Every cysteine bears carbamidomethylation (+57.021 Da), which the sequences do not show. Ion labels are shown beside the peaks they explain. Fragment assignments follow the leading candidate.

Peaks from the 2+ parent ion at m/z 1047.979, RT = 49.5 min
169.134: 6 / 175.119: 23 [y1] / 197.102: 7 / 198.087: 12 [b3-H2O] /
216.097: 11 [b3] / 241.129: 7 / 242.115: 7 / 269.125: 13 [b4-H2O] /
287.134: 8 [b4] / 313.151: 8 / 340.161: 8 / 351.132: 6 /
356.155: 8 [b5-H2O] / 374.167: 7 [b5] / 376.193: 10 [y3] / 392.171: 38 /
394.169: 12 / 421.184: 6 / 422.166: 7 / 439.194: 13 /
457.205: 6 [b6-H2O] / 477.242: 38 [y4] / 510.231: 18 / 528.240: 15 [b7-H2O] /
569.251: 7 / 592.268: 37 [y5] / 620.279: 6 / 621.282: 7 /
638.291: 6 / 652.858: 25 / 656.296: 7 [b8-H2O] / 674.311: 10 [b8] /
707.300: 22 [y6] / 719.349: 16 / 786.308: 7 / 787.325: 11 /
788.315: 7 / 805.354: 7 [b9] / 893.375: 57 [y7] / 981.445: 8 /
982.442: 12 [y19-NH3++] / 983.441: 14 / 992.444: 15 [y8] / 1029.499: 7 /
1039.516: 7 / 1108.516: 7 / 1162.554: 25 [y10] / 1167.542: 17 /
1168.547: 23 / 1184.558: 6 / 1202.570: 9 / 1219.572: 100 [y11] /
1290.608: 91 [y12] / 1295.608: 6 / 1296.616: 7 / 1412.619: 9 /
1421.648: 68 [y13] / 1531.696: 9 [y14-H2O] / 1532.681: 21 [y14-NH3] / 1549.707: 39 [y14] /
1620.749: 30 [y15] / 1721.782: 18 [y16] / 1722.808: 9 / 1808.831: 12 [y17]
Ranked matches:
- GGTASTAQMAGLGVWDDTSNR: 0.99
PTMs: none; Calculated monoisotopic mass: 2093.9436 Da; Bond coverage: 16 of 20; From protein: Esterase (FRAAL2468, Q0RMX9); Organism: Frankia alni; Residues the ladder does not order: G1-T3, L12-G13, S19-N20

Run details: Source species: Frankia alni ACN14a. The peptides come from proteins digested with trypsin. The peptides were measured on Q Exactive.